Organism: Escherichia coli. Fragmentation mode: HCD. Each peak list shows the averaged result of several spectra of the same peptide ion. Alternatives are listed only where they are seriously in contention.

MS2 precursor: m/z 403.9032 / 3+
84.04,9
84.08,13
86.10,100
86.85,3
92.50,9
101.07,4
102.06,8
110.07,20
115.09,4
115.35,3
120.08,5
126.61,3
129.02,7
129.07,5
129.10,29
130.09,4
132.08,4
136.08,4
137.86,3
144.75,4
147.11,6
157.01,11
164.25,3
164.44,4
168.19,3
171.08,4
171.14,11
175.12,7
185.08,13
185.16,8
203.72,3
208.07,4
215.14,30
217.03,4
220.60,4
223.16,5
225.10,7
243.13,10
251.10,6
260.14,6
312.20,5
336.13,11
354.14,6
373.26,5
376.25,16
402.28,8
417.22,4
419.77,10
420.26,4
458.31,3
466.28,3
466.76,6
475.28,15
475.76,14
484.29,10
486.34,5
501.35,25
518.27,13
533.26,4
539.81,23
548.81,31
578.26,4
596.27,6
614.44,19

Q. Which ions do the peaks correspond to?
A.
y1: 147.11
y3: 402.28
y4: 501.35
y5: 614.44
y6²⁺: 376.25
y7²⁺: 419.77
y8²⁺: 484.29
y9²⁺: 548.81
b2: 243.13
b5: 596.27
y1-H2O: 129.10
y1-NH3: 130.09
y8-H2O²⁺: 475.28
y9-H2O²⁺: 539.81
a2: 215.14
int(SH): 225.10
int(ESH-H2O): 336.13
int(ESH): 354.14
immonium E-H2O: 84.04
immonium K-NH3: 84.08
immonium L/I: 86.10
immonium E: 102.06
immonium H: 110.07
y7²⁺ iso1: 420.26

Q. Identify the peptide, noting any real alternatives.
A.
* LEESHIVVRK (0.99)

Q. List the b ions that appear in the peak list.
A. b2 and b5.

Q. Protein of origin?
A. Alpha-galactosidase (melA, P06720), residues 46 to 55.